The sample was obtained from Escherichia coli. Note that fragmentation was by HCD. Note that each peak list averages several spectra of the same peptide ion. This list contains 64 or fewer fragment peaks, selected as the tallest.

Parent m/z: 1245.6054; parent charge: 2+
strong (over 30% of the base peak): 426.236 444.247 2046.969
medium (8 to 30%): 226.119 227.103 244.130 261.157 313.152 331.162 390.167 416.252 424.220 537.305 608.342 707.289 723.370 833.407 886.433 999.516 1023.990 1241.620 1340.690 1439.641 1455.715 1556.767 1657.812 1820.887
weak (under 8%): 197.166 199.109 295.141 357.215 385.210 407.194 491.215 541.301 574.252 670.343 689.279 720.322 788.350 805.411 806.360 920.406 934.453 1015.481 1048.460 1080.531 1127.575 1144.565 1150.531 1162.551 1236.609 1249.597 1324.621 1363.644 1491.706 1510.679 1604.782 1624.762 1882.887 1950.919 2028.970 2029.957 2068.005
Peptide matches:
1) SDKLPEYTTDVNQLYDALYNK: near certain
Modified residues: none; Elemental formula: C111H168N26O39; Calculated monoisotopic mass: 2489.1962 Da; Matched intensity: 88%; Backbone bonds with an ion: 17 of 20
Interpreted peaks:
261.157 y2+
424.220 y3+
537.305 y4+
608.342 y5+
723.370 y6+
886.433 y7+
999.516 y8+
1127.575 y9+
1241.620 y10+
1340.690 y11+
1455.715 y12+
1556.767 y13+
1657.812 y14+
1820.887 y15+
2046.969 y17+
1023.990 y17++
1080.531 y18++
331.162 b3+
444.247 b4+
541.301 b5+
670.343 b6+
833.407 b7+
934.453 b8+
1150.531 b10+
1249.597 b11+
1363.644 b12+
1491.706 b13+
1604.782 b14+
1882.887 b16+
244.130 y2-NH3+
407.194 y3-NH3+
2028.970 y17-H2O+
2029.957 y17-NH3+
1015.481 y17-NH3++
313.152 b3-H2O+
426.236 b4-H2O+
416.252 a4+
805.411 a7+
1236.609 parent-H2O++
199.109 internal PE-CO
227.103 internal PE
357.215 internal DKL
390.167 internal PEY
491.215 internal PEYT
707.289 internal PEYTTD